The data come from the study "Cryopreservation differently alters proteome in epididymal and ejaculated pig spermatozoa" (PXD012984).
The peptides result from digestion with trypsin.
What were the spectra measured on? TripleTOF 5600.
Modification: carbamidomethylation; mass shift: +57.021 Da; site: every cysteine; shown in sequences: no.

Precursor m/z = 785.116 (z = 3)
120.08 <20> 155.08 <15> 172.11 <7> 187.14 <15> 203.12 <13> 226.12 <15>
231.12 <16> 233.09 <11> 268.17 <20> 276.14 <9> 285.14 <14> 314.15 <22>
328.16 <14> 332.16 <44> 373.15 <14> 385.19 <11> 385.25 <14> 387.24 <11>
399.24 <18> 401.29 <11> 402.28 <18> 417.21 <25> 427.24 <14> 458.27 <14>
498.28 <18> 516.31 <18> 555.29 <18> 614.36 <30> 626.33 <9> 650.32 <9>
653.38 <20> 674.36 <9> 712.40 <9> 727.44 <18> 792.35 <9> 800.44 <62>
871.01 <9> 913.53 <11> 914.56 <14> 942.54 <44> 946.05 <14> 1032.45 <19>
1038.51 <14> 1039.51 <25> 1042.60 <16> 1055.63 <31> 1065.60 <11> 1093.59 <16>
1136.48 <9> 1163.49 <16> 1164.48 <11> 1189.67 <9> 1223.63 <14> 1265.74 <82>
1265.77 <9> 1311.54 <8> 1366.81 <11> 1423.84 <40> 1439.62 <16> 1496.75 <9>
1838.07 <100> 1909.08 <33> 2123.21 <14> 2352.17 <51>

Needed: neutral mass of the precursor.
The expression (m/z − 1.00728) × 3 evaluates to 2352.326 Da.

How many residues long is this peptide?
Residues: 22.

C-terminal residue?
Arginine, i.e. R.

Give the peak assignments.
402.28 is y3, 614.36 is y5, 727.44 is y6, 942.54 is y8, 1055.63 is y9, 1265.77 is y11, 1366.81 is y12, 1423.84 is y13, 871.01 is y16²⁺, 1838.07 is y17, 1909.08 is y18, 2123.21 is y20, 231.12 is b2, 332.16 is b3, 385.25 is y3-NH3, 946.05 is y18-H2O²⁺, 314.15 is b3-H2O, 427.24 is b4-H2O, 498.28 is b5-H2O, 203.12 is a2, 155.08 is int PG, 233.09 is int MT, 268.17 is int PGL, 417.21 is int MTIA, 120.08 is Imm-F

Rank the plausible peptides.
VMTIAPGLFGTPLLNTLPDKVR - 0.99

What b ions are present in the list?
b2 and b3.

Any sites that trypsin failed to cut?
Yes, 1: after K20.

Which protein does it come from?
3-hydroxyacyl-CoA dehydrogenase type-2 (HSD17B10, A0A8D1WB63), residues 225 to 246.

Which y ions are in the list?
y3, y5, y6, y8, y9, y11, y12, y13, y16, y17, y18 and y20.